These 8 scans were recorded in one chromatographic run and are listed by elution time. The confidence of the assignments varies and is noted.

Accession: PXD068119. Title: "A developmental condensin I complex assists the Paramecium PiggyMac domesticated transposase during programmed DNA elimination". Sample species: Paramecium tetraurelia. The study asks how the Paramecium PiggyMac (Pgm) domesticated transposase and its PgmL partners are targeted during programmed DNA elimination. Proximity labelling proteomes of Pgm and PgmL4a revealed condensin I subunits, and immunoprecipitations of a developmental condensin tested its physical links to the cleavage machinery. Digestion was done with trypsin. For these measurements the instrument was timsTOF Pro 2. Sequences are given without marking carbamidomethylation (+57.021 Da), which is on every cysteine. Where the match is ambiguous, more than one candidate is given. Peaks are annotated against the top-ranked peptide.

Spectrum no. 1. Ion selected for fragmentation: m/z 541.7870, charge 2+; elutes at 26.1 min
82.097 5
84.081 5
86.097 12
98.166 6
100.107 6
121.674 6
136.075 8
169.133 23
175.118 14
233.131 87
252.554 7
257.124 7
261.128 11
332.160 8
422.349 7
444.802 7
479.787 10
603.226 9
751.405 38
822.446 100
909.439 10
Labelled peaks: imm. K-17 = 84.081, imm. L/I = 86.097, y1 = 175.118, a2 = 233.131, b2 = 261.128, b3 = 332.160, y6 = 751.405, y7 = 822.446
Peptide call: M[Oxidation]IASDVFKR
Estimated confidence: possible
Precursor neutral mass: 1081.559 Da

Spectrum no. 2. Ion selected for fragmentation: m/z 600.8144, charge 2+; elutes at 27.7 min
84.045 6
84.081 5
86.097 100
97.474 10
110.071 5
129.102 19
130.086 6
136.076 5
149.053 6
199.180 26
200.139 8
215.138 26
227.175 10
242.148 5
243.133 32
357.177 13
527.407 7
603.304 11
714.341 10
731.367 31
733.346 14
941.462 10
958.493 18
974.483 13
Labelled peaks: imm. E-18 = 84.045, imm. K-17 = 84.081, imm. L/I = 86.097, y1-18 = 129.102, y1-17 = 130.086, a2 = 215.138, int IQ = 242.148, b2 = 243.133, b3 = 357.177, y5 = 603.304, y6-17 = 714.341, y6 = 731.367, y8-17 = 941.462, y8 = 958.493
Peptide call: IENIQDNINK
Estimated confidence: probable
Chemical formula: C50H85N15O19 | Mass error: -0.3 ppm | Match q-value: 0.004 | Taxon: Paramecium tetraurelia | Precursor neutral mass: 1199.614 Da

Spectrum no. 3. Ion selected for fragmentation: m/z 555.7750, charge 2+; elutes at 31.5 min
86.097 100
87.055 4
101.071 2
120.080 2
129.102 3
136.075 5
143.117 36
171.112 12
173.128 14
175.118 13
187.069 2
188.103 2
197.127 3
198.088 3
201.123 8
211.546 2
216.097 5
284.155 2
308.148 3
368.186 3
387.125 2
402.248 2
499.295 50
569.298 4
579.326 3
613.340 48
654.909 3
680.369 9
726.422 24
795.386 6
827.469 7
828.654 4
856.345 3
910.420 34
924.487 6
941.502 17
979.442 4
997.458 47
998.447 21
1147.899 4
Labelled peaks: imm. L/I = 86.097, imm. Q = 101.071, imm. Y = 136.075, a2 = 173.128, y1 = 175.118, b2 = 201.123, y4 = 579.326, y5 = 680.369, y7 = 910.420, y8-18 = 979.442, y8 = 997.458
Peptide call: ISDDTYQLR
Estimated confidence: probable
Chemical formula: C47H75N13O18 | Mass error: +0.1 ppm | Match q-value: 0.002 | Taxon: Paramecium tetraurelia | Precursor neutral mass: 1109.535 Da
Probably mixed in: GINTLNPQVR, charge 2, m/z 556.31; its peaks: b2 = 171.112, y4 = 499.295, y5 = 613.340, y6 = 726.422, y7 = 827.469

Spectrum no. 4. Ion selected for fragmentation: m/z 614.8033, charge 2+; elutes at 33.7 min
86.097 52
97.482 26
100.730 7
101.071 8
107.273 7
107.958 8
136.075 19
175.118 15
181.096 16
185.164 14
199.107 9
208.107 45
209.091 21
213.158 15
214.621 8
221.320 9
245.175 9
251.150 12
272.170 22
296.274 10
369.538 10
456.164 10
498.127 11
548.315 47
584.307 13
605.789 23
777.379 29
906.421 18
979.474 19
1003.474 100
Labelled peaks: imm. L/I = 86.097, a1 = 101.071, imm. Y = 136.075, y1 = 175.118, b2-18 = 208.107, b2-17 = 209.091, y2 = 272.170, y4 = 548.315, p-18^2 = 605.789, y6 = 777.379, y7 = 906.421, y8 = 1003.474
Peptide call: QPPENDYIPR
Estimated confidence: probable
Chemical formula: C54H81N15O18 | Mass error: +3.0 ppm | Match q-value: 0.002 | Precursor neutral mass: 1227.592 Da

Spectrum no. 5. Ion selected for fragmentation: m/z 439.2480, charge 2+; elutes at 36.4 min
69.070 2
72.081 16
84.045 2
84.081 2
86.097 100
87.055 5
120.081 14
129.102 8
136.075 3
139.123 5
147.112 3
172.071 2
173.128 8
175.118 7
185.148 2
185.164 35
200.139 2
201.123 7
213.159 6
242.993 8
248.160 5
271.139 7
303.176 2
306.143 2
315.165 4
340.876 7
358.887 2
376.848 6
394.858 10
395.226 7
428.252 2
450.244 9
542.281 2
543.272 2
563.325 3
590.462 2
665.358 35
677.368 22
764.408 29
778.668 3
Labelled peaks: imm. Q-17 = 84.045, imm. L/I = 86.097, imm. N = 87.055, imm. F = 120.081, a2 = 173.128, y1 = 175.118, b2 = 201.123, y2 = 303.176, b3 = 315.165, b4 = 428.252, y3 = 450.244, y4 = 563.325, y5 = 677.368, y6 = 764.408
Peptide call: ISNLFQR
Estimated confidence: probable
Chemical formula: C39H64N12O11 | Mass error: -0.3 ppm | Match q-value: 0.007 | Precursor neutral mass: 876.481 Da

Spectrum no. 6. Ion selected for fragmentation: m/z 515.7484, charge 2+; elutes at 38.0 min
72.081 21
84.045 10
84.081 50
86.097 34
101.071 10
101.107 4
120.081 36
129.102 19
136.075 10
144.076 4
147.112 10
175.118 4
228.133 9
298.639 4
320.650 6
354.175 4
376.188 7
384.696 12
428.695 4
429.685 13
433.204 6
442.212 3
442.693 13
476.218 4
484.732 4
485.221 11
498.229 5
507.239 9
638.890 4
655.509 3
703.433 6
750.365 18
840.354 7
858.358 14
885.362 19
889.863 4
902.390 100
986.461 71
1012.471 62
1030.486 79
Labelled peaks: none made
Peptide call: unassigned
Precursor neutral mass: 1029.482 Da

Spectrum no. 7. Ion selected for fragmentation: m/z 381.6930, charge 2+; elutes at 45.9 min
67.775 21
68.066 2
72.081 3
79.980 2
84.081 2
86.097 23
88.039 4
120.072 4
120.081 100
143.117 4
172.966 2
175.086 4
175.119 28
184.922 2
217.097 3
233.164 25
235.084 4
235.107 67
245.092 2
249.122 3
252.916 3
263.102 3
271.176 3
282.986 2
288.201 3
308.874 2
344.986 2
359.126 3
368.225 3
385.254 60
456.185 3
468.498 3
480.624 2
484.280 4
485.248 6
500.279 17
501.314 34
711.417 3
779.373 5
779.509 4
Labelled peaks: none made
Peptide call: unidentified
Precursor neutral mass: 761.371 Da

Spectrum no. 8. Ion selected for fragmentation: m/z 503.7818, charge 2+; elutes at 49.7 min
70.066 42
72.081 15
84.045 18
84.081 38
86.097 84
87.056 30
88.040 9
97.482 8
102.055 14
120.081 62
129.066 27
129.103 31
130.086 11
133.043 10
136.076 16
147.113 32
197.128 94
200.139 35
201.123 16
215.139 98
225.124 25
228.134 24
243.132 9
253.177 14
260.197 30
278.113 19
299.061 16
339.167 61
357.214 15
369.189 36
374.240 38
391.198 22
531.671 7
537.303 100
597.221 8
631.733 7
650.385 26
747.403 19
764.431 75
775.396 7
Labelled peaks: imm. E-18 = 84.045, imm. K-17 = 84.081, imm. L/I = 86.097, imm. N = 87.056, a1 = 102.055, y1-18 = 129.103, y1-17 = 130.086, imm. Y = 136.076, y1 = 147.113, int IN-28 = 200.139, a2 = 215.139, b2-18 = 225.124, int IN = 228.134, b2 = 243.132, y2 = 260.197, int YN = 278.113, b3-18 = 339.167, y3-17 = 357.214, y3 = 374.240, int NLY = 391.198, y4 = 537.303, y5 = 650.385, y6-17 = 747.403, y6 = 764.431
Peptide call: EINLYNLK
Estimated confidence: confident
Chemical formula: C46H75N11O14 | Mass error: -0.4 ppm | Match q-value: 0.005 | Precursor neutral mass: 1005.549 Da